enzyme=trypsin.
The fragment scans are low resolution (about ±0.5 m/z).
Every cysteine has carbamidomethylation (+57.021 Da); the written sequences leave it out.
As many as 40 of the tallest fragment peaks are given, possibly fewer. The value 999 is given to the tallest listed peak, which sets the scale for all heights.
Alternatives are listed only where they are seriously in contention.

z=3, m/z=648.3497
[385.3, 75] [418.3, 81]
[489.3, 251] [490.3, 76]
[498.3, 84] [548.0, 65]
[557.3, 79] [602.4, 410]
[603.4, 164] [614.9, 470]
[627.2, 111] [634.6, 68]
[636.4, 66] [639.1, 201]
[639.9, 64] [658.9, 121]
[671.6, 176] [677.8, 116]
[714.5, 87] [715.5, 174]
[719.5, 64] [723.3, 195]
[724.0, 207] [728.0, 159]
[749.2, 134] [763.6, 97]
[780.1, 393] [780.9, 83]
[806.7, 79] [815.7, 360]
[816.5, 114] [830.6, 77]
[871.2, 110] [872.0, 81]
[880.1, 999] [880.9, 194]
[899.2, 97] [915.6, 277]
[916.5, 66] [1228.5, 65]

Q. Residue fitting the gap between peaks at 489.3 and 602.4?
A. A difference of 113.1 is observed; it matches leucine or isoleucine (L/I), residue mass 113.1.

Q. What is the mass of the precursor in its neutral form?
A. The value is 1942.027 Da, the product of (m/z − 1.00728) and 3.

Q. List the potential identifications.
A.
1) IAEALEDKENDLLASALK	firm, 99%

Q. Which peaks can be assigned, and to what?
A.
mz,ion
385.3,b4
418.3,y4
489.3,y5
490.3,y5 isotope
498.3,b5
557.3,b10 2+
602.4,y6
603.4,y6 isotope
614.9,b11 2+
627.2,b6
658.9,y12 2+
671.6,b12 2+
714.5,y13-H2O 2+
715.5,y7
723.3,y13 2+
728.0,b13 2+
763.6,b14 2+
780.1,y14 2+
815.7,y15 2+
830.6,y8
880.1,y16 2+
899.2,b17 2+
915.6,y17 2+
1228.5,b11

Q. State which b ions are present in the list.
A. b4, b5, b6, b10, b11, b12, b13, b14 and b17.

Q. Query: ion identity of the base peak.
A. The signal at m/z 880.1 corresponds to y16 2+, namely the last 16 residues (EALEDKENDLLASALK), charge 2+.